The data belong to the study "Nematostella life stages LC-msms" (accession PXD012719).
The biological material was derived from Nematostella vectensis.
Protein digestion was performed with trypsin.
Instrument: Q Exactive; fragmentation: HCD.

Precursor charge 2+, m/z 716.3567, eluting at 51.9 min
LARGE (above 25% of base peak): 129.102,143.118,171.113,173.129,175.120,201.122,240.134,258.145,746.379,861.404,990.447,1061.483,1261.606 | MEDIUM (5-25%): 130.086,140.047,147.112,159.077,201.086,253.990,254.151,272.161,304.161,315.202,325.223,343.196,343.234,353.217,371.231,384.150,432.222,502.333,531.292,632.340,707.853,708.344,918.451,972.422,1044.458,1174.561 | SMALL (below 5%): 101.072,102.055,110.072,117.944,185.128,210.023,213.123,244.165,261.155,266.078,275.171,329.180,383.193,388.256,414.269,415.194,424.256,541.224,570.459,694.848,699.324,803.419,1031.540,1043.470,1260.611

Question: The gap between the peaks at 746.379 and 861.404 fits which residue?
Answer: The gap equals 115.025 and corresponds to aspartate (D), which has a residue mass of 115.027.

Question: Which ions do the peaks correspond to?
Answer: y1+ +R 175.120, y2+ +E 304.161, y3+ +Q 432.222, y4+ +V 531.292, y5+ +T 632.340, y6+ +N 746.379, y7+ +D 861.404, y8+ +E 990.447, y9+ +A 1061.483, y10+ +L 1174.561, y11+ +S 1261.606, b2+ +VA 171.113, b3+ +S 258.145, b4+ +L 371.231, y3-NH3+ 415.194, y8-H2O+ 972.422, y9-H2O+ 1043.470, y9-NH3+ 1044.458, b3-H2O+ 240.134, b4-H2O+ 353.217, b5-H2O+ 424.256, a2+ 143.118, a4+ 343.234, p-NH3++ 707.853, AS internal 159.077, SL-CO internal 173.129, LA internal 185.128, AE internal 201.086, SL internal 201.122, ASL-H2O internal 254.151, ASL internal 272.161, TVQ internal 329.180, ASLA internal 343.196, imm. Q 101.072, imm. E 102.055

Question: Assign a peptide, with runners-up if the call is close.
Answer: VASLAEDNTVQER (0.99)